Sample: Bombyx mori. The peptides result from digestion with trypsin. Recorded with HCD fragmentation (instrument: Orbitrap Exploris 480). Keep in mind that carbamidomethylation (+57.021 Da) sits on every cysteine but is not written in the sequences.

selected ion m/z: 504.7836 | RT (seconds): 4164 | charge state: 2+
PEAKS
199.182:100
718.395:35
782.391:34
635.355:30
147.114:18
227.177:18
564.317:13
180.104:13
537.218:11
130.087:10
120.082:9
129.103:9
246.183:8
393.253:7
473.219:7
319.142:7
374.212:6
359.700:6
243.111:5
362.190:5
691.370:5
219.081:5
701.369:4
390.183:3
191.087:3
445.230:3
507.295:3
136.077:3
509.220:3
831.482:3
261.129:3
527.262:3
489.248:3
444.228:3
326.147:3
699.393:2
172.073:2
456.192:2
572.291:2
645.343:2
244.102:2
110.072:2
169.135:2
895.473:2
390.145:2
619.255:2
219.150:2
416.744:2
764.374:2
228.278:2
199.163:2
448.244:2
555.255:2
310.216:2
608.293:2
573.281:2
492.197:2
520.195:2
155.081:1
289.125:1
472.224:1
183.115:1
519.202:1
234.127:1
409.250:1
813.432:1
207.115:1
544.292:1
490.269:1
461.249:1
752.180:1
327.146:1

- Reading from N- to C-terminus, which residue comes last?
  Lysine, written K.

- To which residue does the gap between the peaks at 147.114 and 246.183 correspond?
  Measured gap 99.069 versus residue mass 99.068: a match to valine (V).

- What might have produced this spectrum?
  #1 LIM[+15.9949]AGNFVK | 99%

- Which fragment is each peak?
  y1: 147.11
y2: 246.18
y3: 393.25
y4: 507.30
y5: 564.32
y6: 635.36
y7: 782.39
y8: 895.47
y8^2+: 448.24
b2: 227.18
b3: 374.21
y1-18: 129.10
y1-17: 130.09
y4-17: 490.27
y7-64: 718.40
y8-64: 831.48
b3-64: 310.22
a2: 199.18
int GN: 172.07
int M[+15.9949]A-28: 191.09
int M[+15.9949]A: 219.08
int AGN: 243.11
int IM[+15.9949]: 261.13
int GNF: 319.14
int M[+15.9949]AGN: 390.15
int AGNF: 390.18
imm(F): 120.08

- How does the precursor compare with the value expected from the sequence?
  Calculated m/z 504.7810 implies an error of +5.2 ppm.

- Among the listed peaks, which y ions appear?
  y1, y2, y3, y4, y5, y6, y7 and y8.